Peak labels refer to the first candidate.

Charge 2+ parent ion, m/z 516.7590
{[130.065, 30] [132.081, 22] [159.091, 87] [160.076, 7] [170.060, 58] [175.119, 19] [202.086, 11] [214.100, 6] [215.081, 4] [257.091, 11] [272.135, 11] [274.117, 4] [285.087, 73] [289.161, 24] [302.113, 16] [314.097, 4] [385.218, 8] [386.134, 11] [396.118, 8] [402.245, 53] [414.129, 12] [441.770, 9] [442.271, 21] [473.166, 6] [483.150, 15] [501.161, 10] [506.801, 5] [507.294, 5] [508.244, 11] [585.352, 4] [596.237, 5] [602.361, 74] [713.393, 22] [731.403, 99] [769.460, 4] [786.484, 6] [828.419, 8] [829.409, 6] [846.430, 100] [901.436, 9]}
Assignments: 175.119 -> y1 +R; 289.161 -> y2 +N; 402.245 -> y3 +L; 602.361 -> y5 +SL; 731.403 -> y6 +E; 846.430 -> y7 +D; 302.113 -> b2 +WD; 272.135 -> y2-NH3; 385.218 -> y3-NH3; 713.393 -> y6-H2O; 828.419 -> y7-H2O; 829.409 -> y7-NH3; 274.117 -> a2; 508.244 -> precursor-NH3^2; 159.091 -> immonium W
First choice: WDESLLNR
Match probability: 99%
Mods: none
Molecular formula: C45H69N13O15
Precursor error: -0.2 ppm
Explained intensity: 60%
Bond coverage: 6 of 7
Protein's organism: Homo sapiens
Precursor neutral mass: 1031.503 Da
Residues whose order the peaks leave open: S4-L5

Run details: The biological material was derived from Homo sapiens. The protein sample was treated with trypsin for digestion. The peptide ions were fragmented by HCD.